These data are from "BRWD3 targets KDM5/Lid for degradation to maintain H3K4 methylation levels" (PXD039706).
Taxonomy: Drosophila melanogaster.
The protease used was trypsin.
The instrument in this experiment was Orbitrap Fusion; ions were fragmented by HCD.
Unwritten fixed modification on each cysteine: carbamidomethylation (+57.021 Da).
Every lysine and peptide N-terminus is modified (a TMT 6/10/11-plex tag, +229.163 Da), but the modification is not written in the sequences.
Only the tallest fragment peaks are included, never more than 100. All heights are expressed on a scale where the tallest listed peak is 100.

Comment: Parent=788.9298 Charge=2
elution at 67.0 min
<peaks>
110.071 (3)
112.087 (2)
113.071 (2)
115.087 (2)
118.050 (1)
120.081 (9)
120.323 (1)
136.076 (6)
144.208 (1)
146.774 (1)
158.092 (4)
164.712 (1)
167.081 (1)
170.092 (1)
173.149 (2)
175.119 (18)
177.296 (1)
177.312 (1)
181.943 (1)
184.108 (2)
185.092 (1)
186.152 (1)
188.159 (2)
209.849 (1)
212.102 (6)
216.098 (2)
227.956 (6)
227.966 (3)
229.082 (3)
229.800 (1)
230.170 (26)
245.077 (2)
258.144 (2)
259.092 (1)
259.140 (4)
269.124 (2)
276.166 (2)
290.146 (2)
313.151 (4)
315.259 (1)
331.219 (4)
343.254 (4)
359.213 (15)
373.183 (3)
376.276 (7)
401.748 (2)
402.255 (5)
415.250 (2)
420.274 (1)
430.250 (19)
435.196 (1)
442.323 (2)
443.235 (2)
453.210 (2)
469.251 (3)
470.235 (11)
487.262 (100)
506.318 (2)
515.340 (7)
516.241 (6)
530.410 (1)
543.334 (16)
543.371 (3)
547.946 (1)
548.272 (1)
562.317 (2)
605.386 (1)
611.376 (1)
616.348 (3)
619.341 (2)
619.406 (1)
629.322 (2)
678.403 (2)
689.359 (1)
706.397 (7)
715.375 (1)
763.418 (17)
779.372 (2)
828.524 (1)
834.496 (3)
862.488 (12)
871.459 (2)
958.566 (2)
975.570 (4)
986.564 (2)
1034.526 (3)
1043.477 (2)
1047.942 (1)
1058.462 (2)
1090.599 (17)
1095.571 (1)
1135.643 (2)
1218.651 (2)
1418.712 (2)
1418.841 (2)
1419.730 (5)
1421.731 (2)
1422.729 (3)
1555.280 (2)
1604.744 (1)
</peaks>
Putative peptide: EALYGVLDPNTR, near certain, 99%
Modifications: only the fixed ones
Formula: C67[13C]4H114N17[15N]O22
Calculated mass: 1575.8460 Da
Explained intensity: 70%
Protein: Dynein heavy chain, cytoplasmic (Dhc64C, P37276)
Residues: 2248-2259
Taxon: Drosophila melanogaster
Observed mass: 1575.845 Da
Stretches of unproven order: P9-N10
Peak annotations:
| m/z | ion |
|---|---|
| 112.09 | R-17 immonium |
| 136.08 | Y immonium |
| 158.09 | y1-17 |
| 175.12 | y1 |
| 184.11 | int(PN-28) |
| 212.10 | int(PN) |
| 216.10 | int(NT) |
| 230.17 | intact tag |
| 259.14 | y2-17 |
| 276.17 | y2 |
| 313.15 | int(PNT) |
| 331.22 | a1 |
| 359.21 | b1 |
| 373.18 | y3-17 |
| 402.26 | a2 |
| 430.25 | b2 |
| 469.25 | y4-18 |
| 470.24 | y4-17 |
| 487.26 | y4 |
| 515.34 | a3 |
| 543.33 | b3 |
| 678.40 | a4 |
| 706.40 | b4 |
| 715.38 | y6 |
| 763.42 | b5 |
| 834.50 | a6 |
| 862.49 | b6 |
| 871.46 | y8 |
| 975.57 | b7 |
| 1034.53 | y9 |
| 1090.60 | b8 |
| 1218.65 | y11 |